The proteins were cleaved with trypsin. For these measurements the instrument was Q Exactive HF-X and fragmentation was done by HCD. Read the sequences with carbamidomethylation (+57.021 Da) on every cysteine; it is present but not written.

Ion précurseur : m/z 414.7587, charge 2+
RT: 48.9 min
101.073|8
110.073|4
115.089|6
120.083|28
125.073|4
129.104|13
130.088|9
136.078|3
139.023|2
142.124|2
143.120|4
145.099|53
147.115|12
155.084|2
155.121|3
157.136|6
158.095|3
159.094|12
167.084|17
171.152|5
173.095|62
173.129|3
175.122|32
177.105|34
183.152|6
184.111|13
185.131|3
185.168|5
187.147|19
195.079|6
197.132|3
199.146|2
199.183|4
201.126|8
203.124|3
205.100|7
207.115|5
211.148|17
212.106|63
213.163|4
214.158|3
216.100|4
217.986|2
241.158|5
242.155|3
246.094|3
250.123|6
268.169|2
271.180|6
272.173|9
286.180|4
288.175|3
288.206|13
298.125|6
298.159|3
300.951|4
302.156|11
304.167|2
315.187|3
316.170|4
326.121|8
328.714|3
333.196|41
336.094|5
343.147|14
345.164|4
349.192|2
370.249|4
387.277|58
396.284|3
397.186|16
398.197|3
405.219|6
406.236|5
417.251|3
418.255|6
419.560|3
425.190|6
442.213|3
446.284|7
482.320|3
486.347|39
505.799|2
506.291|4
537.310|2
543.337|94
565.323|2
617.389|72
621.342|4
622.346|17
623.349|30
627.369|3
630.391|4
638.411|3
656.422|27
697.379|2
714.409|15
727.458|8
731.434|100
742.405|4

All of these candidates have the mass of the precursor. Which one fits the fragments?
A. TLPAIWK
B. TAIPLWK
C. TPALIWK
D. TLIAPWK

Best fit: B
Matches among the b and y ions: 4 for A, 10 for B, 5 for C and 3 for D.

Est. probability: 99%
Fragment assignments: 543.337 [y4], 173.095 [b2], 145.099 [a2], 333.196 [y2], 656.422 [y5], 129.104 [y1-H2O], 147.115 [y1], 159.094 [immonium W], 272.173 [y4++], 130.088 [y1-NH3], 727.458 [y6], 446.284 [y3], 286.180 [b3], 316.170 [y2-NH3], 328.714 [y5++], 315.187 [y2-H2O], 268.169 [b3-H2O], 155.084 [b2-H2O]